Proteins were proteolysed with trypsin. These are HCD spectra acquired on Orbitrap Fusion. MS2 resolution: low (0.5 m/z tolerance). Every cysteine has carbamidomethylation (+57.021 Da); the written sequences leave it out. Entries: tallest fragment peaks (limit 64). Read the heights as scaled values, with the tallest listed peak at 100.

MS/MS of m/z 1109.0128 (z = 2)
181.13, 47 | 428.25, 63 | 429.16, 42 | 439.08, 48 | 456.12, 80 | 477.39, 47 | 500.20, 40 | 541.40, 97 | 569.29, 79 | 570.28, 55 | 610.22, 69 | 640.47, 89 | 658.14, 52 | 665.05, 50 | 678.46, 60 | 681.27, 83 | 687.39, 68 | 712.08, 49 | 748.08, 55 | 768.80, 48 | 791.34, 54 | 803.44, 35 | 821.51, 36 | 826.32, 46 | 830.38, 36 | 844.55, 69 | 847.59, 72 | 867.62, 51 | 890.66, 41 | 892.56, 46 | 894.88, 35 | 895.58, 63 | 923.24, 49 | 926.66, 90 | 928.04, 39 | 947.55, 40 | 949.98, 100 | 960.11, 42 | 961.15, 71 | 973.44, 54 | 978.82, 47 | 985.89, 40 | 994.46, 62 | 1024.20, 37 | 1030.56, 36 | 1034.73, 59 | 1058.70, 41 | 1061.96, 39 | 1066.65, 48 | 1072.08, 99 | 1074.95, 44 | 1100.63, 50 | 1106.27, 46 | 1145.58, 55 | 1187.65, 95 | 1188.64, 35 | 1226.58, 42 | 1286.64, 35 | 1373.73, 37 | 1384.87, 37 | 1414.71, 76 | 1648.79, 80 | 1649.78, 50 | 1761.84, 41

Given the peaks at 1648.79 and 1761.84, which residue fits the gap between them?
Observed 113.05, residue mass 113.08, matched to leucine or isoleucine (L/I).

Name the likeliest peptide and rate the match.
{"NFGHLAYQVDDIYAFCQR": 0.99}

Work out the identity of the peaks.
- 610.22: y4+
- 681.27: y5+
- 844.55: y6+
- 1187.65: y9+
- 1286.64: y10+
- 1414.71: y11+
- 1648.79: y13+
- 1761.84: y14+
- 949.98: y15++
- 978.82: y16++
- 456.12: b4+
- 569.29: b5+
- 640.47: b6+
- 803.44: b7+
- 1030.56: b9+
- 1145.58: b10+
- 1373.73: b12+
- 826.32: y6-H2O+
- 1188.64: y9+ iso1
- 1649.78: y13+ iso1

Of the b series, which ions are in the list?
b4, b5, b6, b7, b9, b10 and b12.

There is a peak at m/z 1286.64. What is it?
The ion observed at m/z 1286.64 is y10+. It represents the last 10 residues (VDDIYAFCQR), charge 1+.